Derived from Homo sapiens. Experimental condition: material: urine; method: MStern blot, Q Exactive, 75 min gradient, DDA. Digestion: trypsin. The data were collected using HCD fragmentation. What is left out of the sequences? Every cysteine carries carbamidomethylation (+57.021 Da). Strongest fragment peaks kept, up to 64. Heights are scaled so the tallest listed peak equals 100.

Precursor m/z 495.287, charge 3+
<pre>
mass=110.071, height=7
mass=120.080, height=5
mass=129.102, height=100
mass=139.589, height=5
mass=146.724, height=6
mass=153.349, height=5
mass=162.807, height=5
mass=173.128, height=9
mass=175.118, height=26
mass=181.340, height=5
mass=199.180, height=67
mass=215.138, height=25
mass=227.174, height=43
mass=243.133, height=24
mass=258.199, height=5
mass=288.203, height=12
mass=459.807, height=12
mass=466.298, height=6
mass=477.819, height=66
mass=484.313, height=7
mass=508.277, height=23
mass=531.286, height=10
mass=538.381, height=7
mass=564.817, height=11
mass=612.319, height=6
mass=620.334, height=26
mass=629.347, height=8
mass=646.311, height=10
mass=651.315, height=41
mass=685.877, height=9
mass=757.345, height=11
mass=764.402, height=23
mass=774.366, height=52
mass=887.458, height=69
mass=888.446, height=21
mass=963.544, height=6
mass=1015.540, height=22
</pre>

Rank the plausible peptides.
LLELKLQDNELR, almost certain

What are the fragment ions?
y7 (887.46); a2 (199.18); y6 (774.37); b2 (227.17); y1 (175.12); y10-H2O++ (620.33); internal LE-CO (215.14); internal LE (243.13); y8++ (508.28); y8 (1015.54); y2 (288.20); y9++ (564.82); y6-NH3 (757.35); y4 (531.29); y5 (646.31); y11++ (685.88); y10++ (629.35); internal LELK (484.31)

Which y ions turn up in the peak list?
y1, y2, y4, y5, y6, y7, y8, y9, y10 and y11.

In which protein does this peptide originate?
Vasorin (VASN, Q6EMK4), residues 150 to 161.